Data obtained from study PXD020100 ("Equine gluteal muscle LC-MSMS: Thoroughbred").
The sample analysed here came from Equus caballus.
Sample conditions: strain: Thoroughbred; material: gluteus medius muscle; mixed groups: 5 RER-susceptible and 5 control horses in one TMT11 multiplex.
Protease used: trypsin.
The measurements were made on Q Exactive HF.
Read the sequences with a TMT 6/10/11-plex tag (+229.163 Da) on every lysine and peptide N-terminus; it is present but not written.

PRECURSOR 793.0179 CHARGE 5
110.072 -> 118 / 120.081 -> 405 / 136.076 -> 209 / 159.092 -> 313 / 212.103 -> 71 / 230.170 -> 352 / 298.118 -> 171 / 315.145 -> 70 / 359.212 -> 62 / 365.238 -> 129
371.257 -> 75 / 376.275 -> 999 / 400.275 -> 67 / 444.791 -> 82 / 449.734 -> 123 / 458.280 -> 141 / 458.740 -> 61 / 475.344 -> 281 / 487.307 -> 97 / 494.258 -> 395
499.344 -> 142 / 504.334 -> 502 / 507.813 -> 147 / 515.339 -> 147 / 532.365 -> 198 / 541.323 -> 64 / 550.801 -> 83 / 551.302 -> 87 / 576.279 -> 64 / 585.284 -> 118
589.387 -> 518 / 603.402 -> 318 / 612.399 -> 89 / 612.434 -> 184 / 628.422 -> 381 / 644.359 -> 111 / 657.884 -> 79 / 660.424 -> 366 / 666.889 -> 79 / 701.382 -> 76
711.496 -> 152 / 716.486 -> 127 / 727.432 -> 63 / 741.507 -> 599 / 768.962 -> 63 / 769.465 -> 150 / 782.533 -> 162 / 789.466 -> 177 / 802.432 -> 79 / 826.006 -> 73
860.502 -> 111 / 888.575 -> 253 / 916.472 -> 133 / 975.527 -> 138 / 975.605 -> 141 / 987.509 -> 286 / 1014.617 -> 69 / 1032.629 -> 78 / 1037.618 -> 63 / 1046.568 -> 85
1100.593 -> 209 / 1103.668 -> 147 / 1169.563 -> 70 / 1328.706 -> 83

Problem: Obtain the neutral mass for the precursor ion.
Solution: Evaluating 5 × (m/z − 1.00728) gives 3960.053 Da.

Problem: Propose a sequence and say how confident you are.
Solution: EVWGTNALVEWQPPKDDGNSEITGYLVQK, very strong

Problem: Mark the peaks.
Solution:
- imm Y, 136.076
- imm W, 159.092
- intact tag, 230.170
- b1, 359.212
- y1, 376.275
- b2, 458.280
- y2-NH3, 487.307
- y2, 504.334
- y3, 603.402
- b3, 644.359
- b4, 701.382
- y4, 716.486
- b5, 802.432
- b6, 916.472
- b7, 987.509
- y7, 1037.618
- b8, 1100.593
- b10, 1328.706
Probably co-isolated: TLALLFSGAQTADAEAGGVK (3+, m/z 793.44): y2 475.344, b3 515.339, y3 532.365, y4 589.387, b4 628.422, y5 660.424, b5 741.507, y6 789.466, y7 860.502, b6 888.575, y8 975.527, b7 975.605, b8 1032.629, y9 1046.568, b9 1103.668